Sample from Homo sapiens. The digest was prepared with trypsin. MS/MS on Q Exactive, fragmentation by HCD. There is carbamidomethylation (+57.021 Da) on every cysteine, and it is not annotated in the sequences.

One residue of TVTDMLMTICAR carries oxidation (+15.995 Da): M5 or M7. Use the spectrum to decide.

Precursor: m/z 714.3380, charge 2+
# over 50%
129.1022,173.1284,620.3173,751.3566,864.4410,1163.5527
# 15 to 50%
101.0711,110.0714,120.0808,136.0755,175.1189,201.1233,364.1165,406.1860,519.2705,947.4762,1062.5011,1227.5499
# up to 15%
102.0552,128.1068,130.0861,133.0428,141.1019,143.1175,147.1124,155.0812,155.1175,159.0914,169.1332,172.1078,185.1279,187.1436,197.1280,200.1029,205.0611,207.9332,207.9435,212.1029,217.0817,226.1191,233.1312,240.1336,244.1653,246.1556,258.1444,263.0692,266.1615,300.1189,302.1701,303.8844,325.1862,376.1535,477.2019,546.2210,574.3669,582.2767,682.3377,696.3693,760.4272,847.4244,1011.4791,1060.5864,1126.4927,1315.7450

With the modification on M5 there is a fit to y6 at 751.3566 and y7 at 864.4410; with it on M7 there is not. Site: M5. Peptide: TVTDM[Oxidation]LMTICAR.

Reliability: 99%
Labelled peaks:
C(cam) immonium	133.0428
a2	173.1284
y1	175.1189
b2	201.1233
internal TD	217.0817
y2	246.1556
internal DM[Oxidation]	263.0692
b3	302.1701
internal TDM[Oxidation]	364.1165
internal DM[Oxidation]L	376.1535
y3	406.1860
internal TDM[Oxidation]L	477.2019
y4	519.2705
b5-H2O	546.2210
y5	620.3173
precursor-CH4SO²⁺	682.3377
y6	751.3566
y7	864.4410
y8-CH4SO	947.4762
y8	1011.4791
y9-CH4SO	1062.5011
y10-CH4SO	1163.5527
y10	1227.5499